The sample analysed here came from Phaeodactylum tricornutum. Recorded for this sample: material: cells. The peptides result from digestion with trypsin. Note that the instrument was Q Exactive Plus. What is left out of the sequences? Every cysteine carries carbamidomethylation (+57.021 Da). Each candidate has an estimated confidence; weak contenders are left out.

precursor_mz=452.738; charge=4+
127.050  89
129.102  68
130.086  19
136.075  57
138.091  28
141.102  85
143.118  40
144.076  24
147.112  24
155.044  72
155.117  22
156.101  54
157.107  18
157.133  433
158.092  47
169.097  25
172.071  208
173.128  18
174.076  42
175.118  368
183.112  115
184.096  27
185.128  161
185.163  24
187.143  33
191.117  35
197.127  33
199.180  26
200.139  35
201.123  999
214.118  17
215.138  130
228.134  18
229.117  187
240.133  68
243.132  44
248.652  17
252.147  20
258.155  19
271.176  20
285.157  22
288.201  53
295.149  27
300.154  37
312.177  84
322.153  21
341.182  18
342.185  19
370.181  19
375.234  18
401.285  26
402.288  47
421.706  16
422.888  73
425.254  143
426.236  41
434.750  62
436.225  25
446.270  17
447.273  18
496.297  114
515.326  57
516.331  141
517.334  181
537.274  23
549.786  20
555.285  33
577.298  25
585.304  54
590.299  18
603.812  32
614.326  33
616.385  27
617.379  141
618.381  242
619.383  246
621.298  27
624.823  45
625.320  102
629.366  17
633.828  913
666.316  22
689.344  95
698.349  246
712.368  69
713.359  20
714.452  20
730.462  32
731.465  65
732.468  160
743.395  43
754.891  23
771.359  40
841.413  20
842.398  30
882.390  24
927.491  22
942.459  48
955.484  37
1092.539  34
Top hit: DLALEPARTESEALHR
Est. probability: 99%
Close rivals: none close
Modified residues: none; Formula: C76H126N24O27; Theoretical neutral mass: 1806.9224 Da; Matched intensity: 56%; Backbone bonds with an ion: 12 of 15; Organism: Phaeodactylum tricornutum; Measured neutral mass: 1806.923 Da
Assignments: 141.102 -> PA-CO internal | 157.107 -> y(1)-H2O | 157.133 -> LA-CO internal | 158.092 -> y(1)-NH3 | 169.097 -> PA internal | 175.118 -> y(1) | 185.128 -> LA internal | 201.123 -> a(2) | 215.138 -> LE-CO internal | 229.117 -> b(2) | 243.132 -> LE internal | 248.652 -> y(4)²⁺ | 258.155 -> RT internal | 295.149 -> y(2)-NH3 | 300.154 -> b(3) | 312.177 -> y(2) | 422.888 -> y(11)³⁺ | 496.297 -> y(4) | 549.786 -> y(9)²⁺ | 555.285 -> PARTE internal | 585.304 -> y(10)²⁺ | 624.823 -> y(11)-H2O²⁺ | 625.320 -> y(11)-NH3²⁺ | 633.828 -> y(11)²⁺ | 689.344 -> y(12)-H2O²⁺ | 698.349 -> y(12)²⁺ | 712.368 -> y(6) | 754.891 -> y(13)²⁺ | 841.413 -> y(7) | 942.459 -> y(8)